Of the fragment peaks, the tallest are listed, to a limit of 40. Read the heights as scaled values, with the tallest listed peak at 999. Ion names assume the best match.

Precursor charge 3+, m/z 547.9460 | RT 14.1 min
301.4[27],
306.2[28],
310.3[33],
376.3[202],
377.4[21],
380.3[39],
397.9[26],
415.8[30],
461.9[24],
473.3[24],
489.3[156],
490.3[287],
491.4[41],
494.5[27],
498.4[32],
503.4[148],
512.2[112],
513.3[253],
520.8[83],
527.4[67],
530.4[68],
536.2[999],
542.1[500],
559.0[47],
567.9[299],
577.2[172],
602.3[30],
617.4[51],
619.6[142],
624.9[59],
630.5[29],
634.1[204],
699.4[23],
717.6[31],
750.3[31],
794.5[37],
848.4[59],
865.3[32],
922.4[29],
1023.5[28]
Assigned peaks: 376.3 [y1], 750.3 [b4], 865.3 [b5], 922.4 [b6], 461.9 [b6++], 634.1 [b9++], 490.3 [y2 or b2], 503.4 [b7-H2O++ or y7-H2O++], 512.2 [y7++ or b7++], 567.9 [b8-H2O++ or y8-H2O++], 577.2 [y8++ or b8++], 619.6 [y3 or b3], 542.1 [prec-H2O+++]
Peptide matches:
* [+229.1629]-M[+15.9949]IEMDGTENK[+229.1629]: 60%
* [+229.1629]-MIEM[+15.9949]DGTENK[+229.1629]: 40%
Localization is not certain.

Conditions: Biological source: Homo sapiens. The sample: material: cell line lysate. Peptides were produced with trypsin as the protease. Setup: Orbitrap Fusion, CID. MS2 resolution: low (0.5 m/z tolerance).